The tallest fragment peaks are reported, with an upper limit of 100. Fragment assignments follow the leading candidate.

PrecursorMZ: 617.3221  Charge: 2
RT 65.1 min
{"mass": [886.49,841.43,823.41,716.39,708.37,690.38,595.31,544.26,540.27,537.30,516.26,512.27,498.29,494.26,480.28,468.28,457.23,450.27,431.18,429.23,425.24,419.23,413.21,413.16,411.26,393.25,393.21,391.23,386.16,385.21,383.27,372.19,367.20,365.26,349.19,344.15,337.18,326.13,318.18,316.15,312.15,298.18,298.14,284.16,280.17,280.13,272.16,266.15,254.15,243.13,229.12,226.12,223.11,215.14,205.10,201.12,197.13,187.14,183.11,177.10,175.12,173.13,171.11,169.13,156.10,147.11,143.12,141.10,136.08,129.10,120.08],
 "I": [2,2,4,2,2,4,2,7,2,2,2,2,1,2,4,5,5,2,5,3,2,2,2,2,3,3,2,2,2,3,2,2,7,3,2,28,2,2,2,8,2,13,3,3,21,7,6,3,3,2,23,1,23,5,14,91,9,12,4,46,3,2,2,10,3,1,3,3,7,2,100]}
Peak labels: 120.08: imm(F), 143.12: internal-IG-CO, 169.13: internal-PV-CO, 171.11: internal-IG, 187.14: internal-TI-CO, 197.13: internal-PV, 201.12: a(2), 205.10: y(2)-H2O, 215.14: internal-TI, 223.11: y(2), 229.12: b(2), 254.15: internal-TIG-H2O, 266.15: internal-SPV-H2O, 272.16: internal-TIG, 280.13: y(3), 280.17: internal-LSP-H2O, 284.16: internal-SPV, 298.18: internal-LSP, 316.15: a(3), 318.18: internal-IGF, 326.13: b(3)-H2O, 344.15: b(3), 385.21: internal-SPVT, 393.21: y(4), 411.26: internal-PVTI, 419.23: internal-TIGF, 429.23: a(4), 457.23: b(4), 468.28: internal-PVTIG, 494.26: y(5), 544.26: b(5), 690.38: y(7), 841.43: b(8)
Proposed sequence: DIDLSPVTIGFG
Match probability: 0.99
Other candidates: n/a
Mods: none
Theoretical neutral mass: 1232.6289 Da
Explained intensity: 75%
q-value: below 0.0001
Source protein: Cytochrome P450 2E1 (Cyp2e1, Q05421)
Measured neutral mass: 1232.630 Da

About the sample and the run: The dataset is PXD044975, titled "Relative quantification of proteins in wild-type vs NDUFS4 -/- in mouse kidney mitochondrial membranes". Species of origin: Mus musculus. Sample details: material: kidney mitochondrial membranes; genotype: wild type; health: healthy; time: age 4-5 weeks. The digest was prepared with trypsin. Instrument and fragmentation method: Q Exactive HF, HCD.